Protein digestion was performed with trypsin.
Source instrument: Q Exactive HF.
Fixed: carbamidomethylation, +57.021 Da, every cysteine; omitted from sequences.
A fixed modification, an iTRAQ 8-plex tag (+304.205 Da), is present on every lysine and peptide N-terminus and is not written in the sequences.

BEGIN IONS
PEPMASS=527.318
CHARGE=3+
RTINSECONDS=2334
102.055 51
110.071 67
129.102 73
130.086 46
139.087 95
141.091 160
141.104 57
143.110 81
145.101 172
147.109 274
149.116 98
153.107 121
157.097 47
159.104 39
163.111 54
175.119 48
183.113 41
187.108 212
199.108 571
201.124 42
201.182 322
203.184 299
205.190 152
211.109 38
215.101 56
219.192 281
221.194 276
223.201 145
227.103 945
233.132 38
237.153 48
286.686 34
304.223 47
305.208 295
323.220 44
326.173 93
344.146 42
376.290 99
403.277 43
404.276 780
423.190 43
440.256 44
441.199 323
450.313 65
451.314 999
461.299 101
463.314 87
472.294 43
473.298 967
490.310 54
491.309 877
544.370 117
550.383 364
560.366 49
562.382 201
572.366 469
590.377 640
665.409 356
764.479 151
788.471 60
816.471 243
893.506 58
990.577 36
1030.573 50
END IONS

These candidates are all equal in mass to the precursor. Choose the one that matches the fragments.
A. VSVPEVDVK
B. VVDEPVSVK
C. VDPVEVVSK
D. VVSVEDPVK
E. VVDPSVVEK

A
The counts of b and y ions that match are 10 for A, 4 for B, 2 for C, 6 for D and 2 for E.

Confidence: very strong
Explained peaks: y1 = 451.314 | b2-H2O = 473.298 | internal PE = 227.103 | b2 = 491.309 | b1 = 404.276 | b3 = 590.377 | internal PE-CO = 199.108 | b3-H2O = 572.366 | y2 = 550.383 | y3 = 665.409 | tag ion = 305.208 | b5 = 816.471 | internal SV = 187.108 | a3 = 562.382 | y4 = 764.479 | a2 = 463.314 | a5 = 788.471 | y5 = 893.506 | internal VD = 215.101 | imm. E = 102.055 | b7 = 1030.573 | y6 = 990.577